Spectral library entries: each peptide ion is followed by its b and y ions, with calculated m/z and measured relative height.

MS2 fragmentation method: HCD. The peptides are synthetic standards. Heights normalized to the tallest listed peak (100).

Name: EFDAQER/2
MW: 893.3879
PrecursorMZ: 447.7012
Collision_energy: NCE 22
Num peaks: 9
175.119 24 y1
277.118 4 b2
304.162 64 y2
309.646 19 y5++
383.180 9 y6++
432.220 83 y3
503.257 49 y4
618.284 100 y5
765.353 4 y6

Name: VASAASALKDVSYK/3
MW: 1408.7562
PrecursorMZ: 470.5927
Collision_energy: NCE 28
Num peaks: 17
147.113 10 y1
171.113 24 b2
258.145 2 b3
310.176 3 y2
397.208 3 y3
496.277 6 y4
505.779 7 y9++
541.298 17 y10++
576.817 15 y11++
620.333 100 y12++
632.333 2 b13++
655.851 71 y13++
739.398 5 y6
852.483 4 y7
923.520 5 y8
1010.552 5 y9
1081.589 2 y10

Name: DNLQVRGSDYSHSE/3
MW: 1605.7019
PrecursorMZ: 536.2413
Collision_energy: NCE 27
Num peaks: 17
148.060 7 y1
230.077 56 b2
235.092 5 y2
311.627 1 y5++
343.161 23 b3
372.151 5 y3
459.183 7 y4
471.220 3 b4
493.239 1 b9++
519.218 34 y9++
568.752 100 y10++
622.247 8 y5
632.781 88 y11++
689.323 86 y12++
737.274 5 y6
746.345 2 y13++
881.327 4 y8

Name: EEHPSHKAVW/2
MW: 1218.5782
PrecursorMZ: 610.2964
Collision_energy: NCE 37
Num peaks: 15
205.097 98 y1
259.092 8 b2
396.151 100 b3
423.199 28 b7++
458.717 41 b8++
481.254 13 y8++
508.251 7 b9++
580.236 7 b5
640.357 18 y5
717.295 17 b6
727.389 7 y6
824.441 39 y7
845.390 18 b7
916.427 8 b8
1015.496 8 b9

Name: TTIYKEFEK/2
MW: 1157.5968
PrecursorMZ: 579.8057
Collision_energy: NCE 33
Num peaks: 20
147.113 25 y1
203.103 51 b2
276.155 9 y2
316.187 7 b3
340.684 1 y5++
422.216 13 y6++
423.224 31 y3
478.758 30 y7++
479.250 13 b4
506.753 1 b8++
529.282 23 y8++
552.266 36 y4
607.345 1 b5
680.361 46 y5
736.388 6 b6
843.425 100 y6
883.456 3 b7
956.509 51 y7
1012.499 2 b8
1057.556 6 y8

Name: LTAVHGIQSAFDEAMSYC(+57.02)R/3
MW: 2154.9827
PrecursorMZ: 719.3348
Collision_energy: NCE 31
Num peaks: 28
175.119 20 y1
215.139 29 b2
286.176 3 b3
335.150 11 y2
358.646 3 y5++
410.737 4 b8++
454.253 7 b9++
489.772 6 b10++
498.213 31 y3
522.303 11 b5
579.325 12 b6
585.245 100 y4
620.820 13 b12++
685.341 6 b13++
692.409 23 b7
716.285 98 y5
720.859 3 b14++
787.323 71 y6
789.340 8 y13++
820.468 25 b8
907.500 9 b9
916.365 31 y7
978.537 31 b10
1031.392 45 y8
1125.605 30 b11
1178.460 22 y9
1240.632 10 b12
1369.675 2 b13

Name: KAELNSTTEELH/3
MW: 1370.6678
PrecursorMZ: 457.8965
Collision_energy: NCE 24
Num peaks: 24
156.077 30 y1
200.139 2 b2
264.127 1 y4++
269.161 14 y2
278.658 5 b5++
314.650 25 y5++
322.174 7 b6++
329.182 9 b3
365.174 8 y6++
372.698 2 b7++
398.203 16 y3
408.690 2 y7++
423.222 1 b8++
442.266 20 b4
465.712 1 y8++
522.254 1 y9++
527.246 44 y4
556.309 19 b5
628.294 100 y5
643.341 19 b6
729.341 12 y6
744.389 7 b7
816.373 6 y7
845.436 1 b8

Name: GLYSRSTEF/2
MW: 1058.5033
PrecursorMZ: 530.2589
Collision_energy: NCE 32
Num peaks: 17
166.086 59 y1
171.113 20 b2
289.158 2 b5++
295.129 2 y2
334.176 2 b3
421.208 1 b4
445.206 4 y7++
447.719 1 b8++
483.209 1 y4
501.748 1 y8++
577.309 5 b5
639.310 8 y5
664.341 3 b6
726.342 53 y6
765.389 11 b7
889.405 100 y7
894.432 35 b8

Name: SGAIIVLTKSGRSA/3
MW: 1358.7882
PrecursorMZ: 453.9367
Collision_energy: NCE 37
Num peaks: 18
145.061 71 b2
177.087 5 y2
216.098 29 b3
303.172 11 y6++
329.182 7 b4
353.696 14 y7++
390.210 12 y4
410.238 19 y8++
459.772 17 y9++
477.242 69 y5
485.800 8 b10++
516.314 17 y10++
572.856 6 y11++
605.337 47 y6
706.384 88 y7
819.468 100 y8
918.537 53 y9
1031.621 10 y10

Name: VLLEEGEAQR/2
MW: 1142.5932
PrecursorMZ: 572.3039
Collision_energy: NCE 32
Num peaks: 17
175.119 7 y1
213.160 67 b2
280.643 1 y5++
303.178 3 y2
326.244 8 b3
374.215 12 y3
409.686 1 y7++
455.286 2 b4
466.228 4 y8++
503.257 5 y4
522.770 1 y9++
560.279 42 y5
584.329 1 b5
689.321 62 y6
818.364 77 y7
931.448 100 y8
1044.532 9 y9

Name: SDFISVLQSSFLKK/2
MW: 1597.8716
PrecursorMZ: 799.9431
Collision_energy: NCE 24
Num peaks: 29
147.113 15 y1
203.066 4 b2
275.208 12 y2
350.135 88 b3
388.292 6 y3
463.219 24 b4
475.787 2 y8++
535.360 7 y4
550.251 16 b5
568.837 19 y10++
622.392 8 y5
625.379 27 y11++
649.319 15 b6
698.914 57 y12++
709.424 29 y6
756.427 5 y13++
762.403 12 b7
837.483 45 y7
890.462 4 b8
950.567 74 y8
977.494 4 b9
1049.635 31 y9
1064.526 1 b10
1136.667 100 y10
1211.594 2 b11
1249.751 12 y11
1324.678 5 b12
1396.820 2 y12
1452.773 3 b13

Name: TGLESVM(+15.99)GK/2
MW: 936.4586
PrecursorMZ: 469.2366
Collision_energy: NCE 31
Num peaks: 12
147.113 15 y1
159.076 49 b2
204.134 14 y2
272.160 23 b3
351.170 24 y3
390.202 12 y7++
401.203 6 b4
450.238 12 y4
537.270 81 y5
666.313 100 y6
779.397 29 y7
836.418 28 y8

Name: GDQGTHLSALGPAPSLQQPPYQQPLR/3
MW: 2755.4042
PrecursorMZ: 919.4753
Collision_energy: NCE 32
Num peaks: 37
175.119 6 y1
288.203 1 y2
301.114 1 b3
385.256 12 y3
451.248 7 y7++
499.775 43 y8++
513.314 6 y4
519.254 2 b11++
567.781 3 b12++
596.242 5 b6
603.299 3 b13++
641.373 4 y5
651.826 1 b14++
695.341 2 b15++
709.326 9 b7
751.884 1 b16++
776.418 2 y13++
796.358 5 b8
804.436 5 y6
867.396 9 b9
879.942 1 b18++
901.489 19 y7
980.480 18 b10
998.542 100 y8
1037.501 14 b11
1126.600 13 y9
1134.554 1 b12
1205.591 21 b13
1254.659 9 y10
1302.644 1 b14
1367.743 2 y11
1389.676 1 b15
1454.775 2 y12
1502.760 2 b16
1551.828 5 y13
1630.818 2 b17
1758.877 2 b18